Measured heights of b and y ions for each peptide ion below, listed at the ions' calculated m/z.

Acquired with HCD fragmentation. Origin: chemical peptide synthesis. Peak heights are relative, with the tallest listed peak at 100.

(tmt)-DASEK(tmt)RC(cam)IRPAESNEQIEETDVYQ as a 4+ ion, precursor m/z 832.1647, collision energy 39
147.076: 54 = y1
310.140: 26 = y2
345.197: 35 = b1
416.234: 3 = b2
495.287: 2 = b5(2+)
503.266: 7 = b3
525.633: 3 = b9(3+)
573.338: 5 = b6(2+)
624.677: 11 = b12(3+)
632.309: 18 = b4
653.353: 3 = b7(2+)
653.688: 7 = b13(3+)
691.702: 24 = b14(3+)
734.716: 100 = b15(3+)
777.402: 100 = b16(3+)
787.945: 8 = b9(2+)
815.097: 22 = b17(3+)
858.111: 33 = b18(3+)
901.125: 17 = b19(3+)
936.512: 7 = b12(2+)
973.150: 41 = b21(3+)
980.028: 4 = b13(2+)
1037.049: 7 = b14(2+)
1101.571: 17 = b15(2+)
1165.600: 15 = b16(2+)
1286.663: 4 = b18(2+)
1459.222: 3 = b21(2+)

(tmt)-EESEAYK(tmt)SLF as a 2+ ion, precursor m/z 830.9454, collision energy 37
359.213: 56 = b1
488.255: 61 = b2
575.287: 31 = b3
648.348: 86 = b7(2+)
691.864: 89 = b8(2+)
704.330: 95 = b4
723.460: 50 = y4
748.406: 45 = b9(2+)
775.367: 100 = b5
886.524: 39 = y5
938.430: 77 = b6
957.561: 41 = y6
1086.603: 21 = y7
1173.635: 36 = y8
1302.678: 29 = y9

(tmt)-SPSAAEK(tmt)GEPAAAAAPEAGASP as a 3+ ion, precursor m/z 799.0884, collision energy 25
116.071: 6 = y1
203.103: 13 = y2
402.198: 1 = y5
628.294: 4 = y7
658.367: 7 = b9(2+)
699.331: 1 = y8
742.411: 2 = b11(2+)
772.404: 1 = b6
777.930: 5 = b12(2+)
813.449: 8 = b13(2+)
848.967: 22 = b14(2+)
884.486: 100 = b15(2+)
933.012: 2 = b16(2+)
997.533: 9 = b17(2+)
1033.052: 6 = b18(2+)
1061.563: 5 = b19(2+)
1097.081: 14 = b20(2+)
1140.597: 5 = b21(2+)

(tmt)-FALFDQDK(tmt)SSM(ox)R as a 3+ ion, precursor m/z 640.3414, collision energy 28
175.119: 13 = y1
377.239: 10 = b1
409.186: 1 = y3
427.242: 53 = y5(2+)
448.276: 7 = b2
484.755: 2 = y6(2+)
496.218: 1 = y4
548.785: 100 = y7(2+)
561.360: 10 = b3
606.298: 3 = y8(2+)
679.832: 2 = y9(2+)
712.403: 9 = b8(2+)
736.374: 2 = y10(2+)
755.919: 4 = b9(2+)
771.893: 5 = y11(2+)
799.435: 4 = b10(2+)
823.455: 34 = b5
872.953: 7 = b11(2+)
1066.541: 11 = b7

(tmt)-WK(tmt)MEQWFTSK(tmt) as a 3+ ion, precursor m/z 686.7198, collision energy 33
376.276: 24 = y1
387.257: 9 = b2(2+)
416.250: 8 = b1
452.778: 12 = b3(2+)
463.308: 34 = y2
517.299: 63 = b4(2+)
564.355: 64 = y3
581.328: 100 = b5(2+)
674.368: 76 = b6(2+)
711.424: 54 = y4
747.902: 43 = b7(2+)
798.426: 17 = b8(2+)
821.955: 16 = y9(2+)
841.942: 4 = b9(2+)
897.503: 20 = y5
904.548: 5 = b3
1025.562: 13 = y6
1033.590: 4 = b4
1154.604: 6 = y7
1161.649: 7 = b5

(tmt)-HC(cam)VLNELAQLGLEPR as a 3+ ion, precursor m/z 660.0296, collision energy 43
175.119: 19 = y1
184.118: 2 = b1(2+)
264.134: 38 = b2(2+)
272.172: 100 = y2
313.668: 46 = b3(2+)
367.229: 40 = b1
370.210: 23 = b4(2+)
401.214: 4 = y3
427.231: 39 = b5(2+)
491.753: 45 = b6(2+)
514.298: 5 = y4
527.260: 47 = b2
548.295: 3 = b7(2+)
571.320: 38 = y5
626.328: 42 = b3
684.404: 19 = y6
739.412: 20 = b4
812.462: 11 = y7
853.455: 12 = b5
883.500: 17 = y8
982.498: 11 = b6
996.584: 4 = y9
1095.582: 2 = b7
1125.626: 1 = y10
1166.619: 2 = b8
1239.669: 1 = y11

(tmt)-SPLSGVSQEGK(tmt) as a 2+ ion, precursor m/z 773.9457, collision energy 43
317.202: 100 = b1
376.276: 25 = y1
414.255: 4 = b2
433.297: 70 = y2
527.339: 24 = b3
562.340: 29 = y3
614.371: 18 = b4
671.393: 35 = b5
690.398: 17 = y4
770.461: 17 = b6
777.430: 48 = y5
857.493: 11 = b7
876.499: 6 = y6
933.520: 19 = y7
985.552: 8 = b8
1020.552: 24 = y8
1114.594: 7 = b9
1133.636: 4 = y9
1230.689: 25 = y10